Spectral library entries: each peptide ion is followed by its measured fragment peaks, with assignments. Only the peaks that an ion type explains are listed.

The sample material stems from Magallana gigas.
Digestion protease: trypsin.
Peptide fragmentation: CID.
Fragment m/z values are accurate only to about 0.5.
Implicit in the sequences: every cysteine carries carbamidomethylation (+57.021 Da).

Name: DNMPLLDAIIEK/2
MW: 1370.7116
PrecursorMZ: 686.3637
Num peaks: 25
212.0 3 b2-H2O
230.1 15 b2
333.2 5 a3
344.2 2 b3-NH3
361.1 10 b3
362.2 1 b3 isotope
389.3 6 y3
502.3 4 y4
506.4 14 y9 2+
554.2 2 b5-NH3
571.9 24 y10 2+
573.3 5 y5
667.3 6 b6-NH3
677.3 4 precursor-H2O 2+
801.5 7 y7
802.3 2 y7 isotope
914.5 6 y8
915.5 2 y8 isotope
983.5 4 b9
984.5 3 b9 isotope
1011.5 100 y9
1012.5 39 y9 isotope
1096.5 2 b10
1142.5 4 y10
1143.6 3 y10 isotope
How sure: 99%

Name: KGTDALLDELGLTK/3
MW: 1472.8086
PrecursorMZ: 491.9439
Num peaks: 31
248.3 9 y2
293.8 7 b6 2+
350.3 37 b7 2+
361.3 7 y3
388.3 29 y7 2+
400.3 5 y4-H2O
407.8 19 b8 2+
418.3 58 y4
419.3 13 y4 isotope
435.7 10 y8-H2O 2+
444.9 50 y8 2+
472.4 39 b9 2+
519.8 12 b10-H2O 2+
528.8 44 b10 2+
531.3 29 y5
532.4 6 y5 isotope
548.3 5 b11-H2O 2+
557.3 16 b11 2+
586.3 100 b6
587.3 17 b6 isotope
613.9 22 b12 2+
655.5 10 b13-H2O 2+
660.4 17 y6
664.4 24 b13 2+ or y13-H2O 2+
699.4 21 b7
700.5 6 b7 isotope
775.4 63 y7
776.4 13 y7 isotope
814.4 5 b8
888.5 11 y8
943.4 16 b9
How sure: 99%

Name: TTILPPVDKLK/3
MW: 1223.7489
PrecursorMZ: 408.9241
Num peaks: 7
175.1 3 a2
203.1 7 b2
388.4 100 y3
398.9 17 y7 2+
455.4 15 y8 2+
511.9 72 y9 2+
562.4 4 y10 2+
How sure: 99%